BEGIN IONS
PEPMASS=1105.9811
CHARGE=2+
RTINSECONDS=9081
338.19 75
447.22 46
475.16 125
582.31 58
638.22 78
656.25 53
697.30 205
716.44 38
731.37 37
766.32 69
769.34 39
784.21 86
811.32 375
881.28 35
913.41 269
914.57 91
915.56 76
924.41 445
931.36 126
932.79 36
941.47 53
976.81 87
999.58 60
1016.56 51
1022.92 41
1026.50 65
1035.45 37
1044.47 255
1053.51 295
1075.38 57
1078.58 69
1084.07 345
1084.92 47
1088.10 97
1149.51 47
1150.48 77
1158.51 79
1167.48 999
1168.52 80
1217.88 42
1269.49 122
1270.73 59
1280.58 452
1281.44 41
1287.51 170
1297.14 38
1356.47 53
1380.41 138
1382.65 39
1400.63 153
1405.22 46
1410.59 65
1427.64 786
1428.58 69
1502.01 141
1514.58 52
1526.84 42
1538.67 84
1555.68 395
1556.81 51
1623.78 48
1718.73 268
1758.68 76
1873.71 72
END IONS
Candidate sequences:
1. EEAYYQFINELNDEDYR (0.99)
Mods: none
Monoisotopic mass: 2209.9440 Da
Precursor error: +1.6 ppm
Bonds covered: 14 of 16
From protein: E3 ubiquitin-protein ligase RNF6 (RNF6, Q9Y252)
Stretches of unproven order: Y16-R17
Ions assigned: y2 338.19, b4-H2O 475.16, y4 582.31, b5-H2O 638.22, b5 656.25, y5 697.30, b6-H2O 766.32, y12-H2O^2+ 769.34, b6 784.21, y6 811.32, b7-H2O 913.41, b7-H2O iso1 914.57, y7 924.41, b7 931.36, y14^2+ 941.47, y15^2+ 976.81, a8 1016.56, b8-H2O 1026.50, y8-H2O 1035.45, b8 1044.47, y8 1053.51, y9-H2O 1149.51, y9-NH3 1150.48, b9 1158.51, y9 1167.48, y9 iso1 1168.52, b10-H2O 1269.49, y10 1280.58, y10 iso1 1281.44, b10 1287.51, b11-H2O 1382.65, b11 1400.63, y11-NH3 1410.59, y11 1427.64, y11 iso1 1428.58, b12 1514.58, y12-NH3 1538.67, y12 1555.68, y12 iso1 1556.81, y13 1718.73, b14 1758.68, b15 1873.71

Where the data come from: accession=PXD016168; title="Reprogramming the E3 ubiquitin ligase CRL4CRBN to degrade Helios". Organism: Homo sapiens. Sample conditions: run type: fraction series; strain: Jurkat; material: cells; health: T-cell acute lymphoblastic leukemia cell line; time: 4 hours; tmt channels: vehicle (DMSO) x3, ALV1 1 µM, ALV2 1 µM; fraction: 2. Protein digestion was performed with trypsin. The fragmentation method was CID, and the measurements were made on Orbitrap Fusion Lumos. The fragment scans are low resolution (about ±0.5 m/z).